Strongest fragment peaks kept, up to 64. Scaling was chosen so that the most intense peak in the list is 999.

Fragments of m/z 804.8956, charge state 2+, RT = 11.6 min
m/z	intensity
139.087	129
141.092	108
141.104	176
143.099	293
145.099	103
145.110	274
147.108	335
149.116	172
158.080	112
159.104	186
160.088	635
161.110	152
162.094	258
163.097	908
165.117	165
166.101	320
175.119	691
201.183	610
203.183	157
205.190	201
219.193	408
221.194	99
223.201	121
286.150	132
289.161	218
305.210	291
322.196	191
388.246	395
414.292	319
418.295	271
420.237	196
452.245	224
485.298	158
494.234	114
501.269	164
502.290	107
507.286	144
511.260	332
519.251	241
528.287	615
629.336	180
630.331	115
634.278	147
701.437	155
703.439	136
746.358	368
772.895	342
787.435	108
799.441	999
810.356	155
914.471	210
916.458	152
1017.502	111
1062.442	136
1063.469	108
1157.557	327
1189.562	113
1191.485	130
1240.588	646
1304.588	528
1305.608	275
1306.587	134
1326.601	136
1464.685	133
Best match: (itraq8)-M(ox)NEDGLTPQQR (fairly confident, 90%)
Monoisotopic mass: 1607.7880 Da
Mass error: -7.1 ppm
From protein: Hippocalcin-like protein 4 (A0A3Q1FWV4)
Position in protein: 140-150
Protein's organism: Acanthochromis polyacanthus
Residues whose order the peaks leave open: N2-E3, G5-L6, P8-Q10
Peaks accounted for: y1 +R at 175.119; y4 +PQQ at 528.287; y5 +T at 629.336; y7 +GL at 799.441; y8 +D at 914.471; y10 +NE at 1157.557; b1 +(itraq8)-M(ox) at 452.245; b4 +NED at 810.356; y2-NH3 at 286.150; y4-NH3 at 511.260; b2-CH4SO at 502.290; b4-CH4SO at 746.358; whole tag at 305.210

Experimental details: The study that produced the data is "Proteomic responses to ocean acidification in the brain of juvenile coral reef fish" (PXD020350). The biological material was derived from Acanthochromis polyacanthus. Digest: trypsin. The experiment used Q Exactive HF as its mass spectrometer.